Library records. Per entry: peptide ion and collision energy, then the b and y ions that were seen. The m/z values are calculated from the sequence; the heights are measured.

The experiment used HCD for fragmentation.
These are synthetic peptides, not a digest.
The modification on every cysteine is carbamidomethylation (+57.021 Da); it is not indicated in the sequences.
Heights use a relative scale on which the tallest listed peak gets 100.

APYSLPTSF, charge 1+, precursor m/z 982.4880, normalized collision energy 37
166.086 25 y1
169.097 100 b2
253.118 48 y2
332.160 39 b3
354.166 20 y3
419.193 90 b4
451.219 66 y4
532.277 5 b5
564.303 5 y5

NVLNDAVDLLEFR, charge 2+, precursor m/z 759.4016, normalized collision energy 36
175.119 41 y1
214.119 84 b2
322.187 57 y2
327.203 22 b3
451.230 16 y3
564.314 23 y4
677.398 93 y5
792.425 63 y6
891.493 41 y7
962.531 74 y8
1077.557 41 y9
1191.600 100 y10
1304.684 67 y11

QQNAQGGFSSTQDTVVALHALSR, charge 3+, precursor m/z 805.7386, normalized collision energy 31
175.119 19 y1
257.124 25 b2
262.151 18 y2
292.169 17 y5++
348.711 4 y6++
371.167 10 b3
375.235 22 y3
384.230 6 y7++
433.764 11 y8++
442.204 11 b4
446.272 65 y4
483.298 7 y9++
533.822 5 y10++
570.263 7 b5
583.331 79 y5
655.365 7 y12++
684.306 4 b7
696.415 47 y6
705.889 10 y13++
749.405 10 y14++
767.452 100 y7
792.921 15 y15++
831.374 4 b8
866.521 92 y8
894.966 7 y17++
918.406 5 b9
923.476 30 y18++
965.589 33 y9
985.472 4 b19++
1023.024 6 y20++
1066.637 34 y10
1080.046 5 y21++
1181.664 39 y11
1309.722 15 y12
1410.770 10 y13
1497.802 9 y14
1584.834 8 y15

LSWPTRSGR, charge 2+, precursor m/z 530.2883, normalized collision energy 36
175.119 100 y1
201.123 35 b2
232.140 13 y2
319.172 32 y3
337.191 100 y6++
430.230 90 y7++
473.746 77 y8++
576.321 6 y5
673.374 90 y6
741.404 13 b6
859.453 16 y7
885.458 26 b8
946.485 19 y8

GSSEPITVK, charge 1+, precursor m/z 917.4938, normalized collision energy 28
147.113 6 y1
246.181 3 y2
347.229 44 y3
361.135 6 b4
458.188 7 b5
557.366 100 y5
571.272 10 b6
672.320 19 b7
686.408 5 y6
771.388 20 b8
773.440 7 y7

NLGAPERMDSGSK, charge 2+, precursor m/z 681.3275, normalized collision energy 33
147.113 21 y1
228.134 74 b2
234.145 12 y2
285.156 57 b3
291.166 7 y3
356.193 13 b4
378.198 51 y4
390.687 2 y7++
493.225 4 y5
503.735 22 y9++
539.253 10 y10++
567.764 47 y11++
624.306 27 y12++
738.389 2 b7
780.367 5 y7
909.409 2 y8
984.457 41 b9
1006.462 100 y9
1071.489 5 b10
1077.499 14 y10
1128.510 8 b11
1134.521 100 y11
1215.542 9 b12

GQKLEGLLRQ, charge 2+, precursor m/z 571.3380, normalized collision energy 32
147.076 13 y1
186.087 23 b2
303.178 7 y2
314.182 5 b3
416.262 10 y3
427.266 26 b4
478.798 45 y8++
498.303 4 b9++
529.346 5 y4
542.827 2 y9++
556.309 7 b5
586.367 59 y5
613.330 1 b6
715.410 100 y6
726.414 2 b7
828.494 96 y7
956.589 40 y8

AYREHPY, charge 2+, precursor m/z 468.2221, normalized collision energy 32
182.081 3 y1
235.108 1 b2
279.134 93 y2
329.159 9 b5++
377.685 4 b6++
391.209 7 b3
520.251 14 b4
657.310 100 b5
701.337 2 y5
864.400 1 y6

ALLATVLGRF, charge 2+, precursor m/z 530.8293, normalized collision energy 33
166.086 5 y1
185.128 65 b2
298.213 34 b3
322.187 2 y2
369.250 6 b4
379.209 28 y3
470.297 2 b5
492.293 49 y4
591.361 31 y5
692.409 86 y6
763.446 100 y7
876.530 55 y8
895.572 1 b9

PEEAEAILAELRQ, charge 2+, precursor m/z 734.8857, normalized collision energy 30
147.076 24 y1
227.103 81 b2
303.178 11 y2
356.145 76 b3
416.262 30 y3
427.182 48 b4
545.304 26 y4
556.225 33 b5
616.341 63 y5
627.262 51 b6
661.851 14 b12++
729.425 100 y6
740.346 23 b7
842.509 64 y7
853.430 7 b8
913.547 72 y8
924.467 3 b9
1042.589 45 y9
1053.510 3 b10
1113.626 39 y10
1242.669 51 y11
1322.695 3 b12
1371.711 19 y12

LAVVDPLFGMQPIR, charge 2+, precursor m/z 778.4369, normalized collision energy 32
175.119 5 y1
185.128 36 b2
284.197 29 b3
383.265 2 b4
385.256 8 y3
498.292 4 b5
513.314 4 y4
529.794 10 y9++
644.355 3 y5
701.376 19 y6
848.445 19 y7
961.529 6 y8
1058.582 100 y9
1173.609 33 y10
1272.677 18 y11
1371.745 3 y12